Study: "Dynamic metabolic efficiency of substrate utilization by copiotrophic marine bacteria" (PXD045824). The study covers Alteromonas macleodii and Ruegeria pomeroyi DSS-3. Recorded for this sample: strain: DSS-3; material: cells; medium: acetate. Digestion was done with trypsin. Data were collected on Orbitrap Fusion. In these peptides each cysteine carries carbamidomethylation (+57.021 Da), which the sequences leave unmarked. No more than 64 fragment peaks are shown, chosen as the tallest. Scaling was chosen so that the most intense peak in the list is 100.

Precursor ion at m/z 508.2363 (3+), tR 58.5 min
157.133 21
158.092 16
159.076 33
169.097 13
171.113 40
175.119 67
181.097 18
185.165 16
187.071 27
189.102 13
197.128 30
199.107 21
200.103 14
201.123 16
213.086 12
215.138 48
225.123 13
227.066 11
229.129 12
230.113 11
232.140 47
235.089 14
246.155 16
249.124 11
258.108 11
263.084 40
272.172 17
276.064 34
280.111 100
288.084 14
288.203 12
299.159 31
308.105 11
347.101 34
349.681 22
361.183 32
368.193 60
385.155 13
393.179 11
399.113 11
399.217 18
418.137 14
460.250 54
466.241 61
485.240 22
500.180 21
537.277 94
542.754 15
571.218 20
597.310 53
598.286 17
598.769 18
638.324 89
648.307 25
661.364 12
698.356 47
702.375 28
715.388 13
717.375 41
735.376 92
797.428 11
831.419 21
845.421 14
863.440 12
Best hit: EICDAAGAPTAGYAR, 0.99
Modifications: only the fixed ones
Calculated mass: 1521.6882 Da
Intensity explained: 41%
Bond coverage: 7 of 14
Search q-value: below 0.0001
Protein: Phosphoribosylamine--glycine ligase (purD, Q5LTR8)
Location: 108-122
Taxon: Ruegeria pomeroyi
Precursor neutral mass: 1521.687 Da
Order not shown by the fragments: E1-A6, G7-A8, G12-Y13
Peaks accounted for:
157.133 21 unknown
158.092 16 y1-NH3
159.076 33 unknown
169.097 13 unknown
171.113 40 unknown
175.119 67 y1
181.097 18 unknown
185.165 16 unknown
187.071 27 unknown
189.102 13 unknown
197.128 30 unknown
199.107 21 unknown
200.103 14 internal AAG
201.123 16 unknown
213.086 12 unknown
215.138 48 a2
225.123 13 b2-H2O
227.066 11 unknown
229.129 12 y2-NH3
230.113 11 internal TAG
232.140 47 unknown
235.089 14 unknown
246.155 16 y2
249.124 11 unknown
258.108 11 internal DAA
263.084 40 unknown
272.172 17 unknown
276.064 34 unknown
280.111 100 unknown
288.084 14 unknown
288.203 12 unknown
299.159 31 unknown
308.105 11 unknown
347.101 34 internal CDA
349.681 22 unknown
361.183 32 unknown
368.193 60 y7 2+
385.155 13 b3-H2O
393.179 11 internal TAGY
399.113 11 unknown
399.217 18 unknown
418.137 14 internal CDAA
460.250 54 unknown
466.241 61 y4
485.240 22 unknown
500.180 21 b4-H2O
537.277 94 y5
542.754 15 unknown
571.218 20 b5-H2O
597.310 53 unknown
598.286 17 unknown
598.769 18 unknown
638.324 89 y6
648.307 25 unknown
661.364 12 unknown
698.356 47 unknown
702.375 28 unknown
715.388 13 unknown
717.375 41 unknown
735.376 92 y7
797.428 11 unknown
831.419 21 unknown
845.421 14 y9-H2O
863.440 12 y9
Probable co-eluting peptide: CFEDGDVTHVEGR/3 at m/z 507.55, with y2 232.140, b2 308.105, y3 361.183, y4 460.250, y5 597.310, y6 698.356, y7 797.428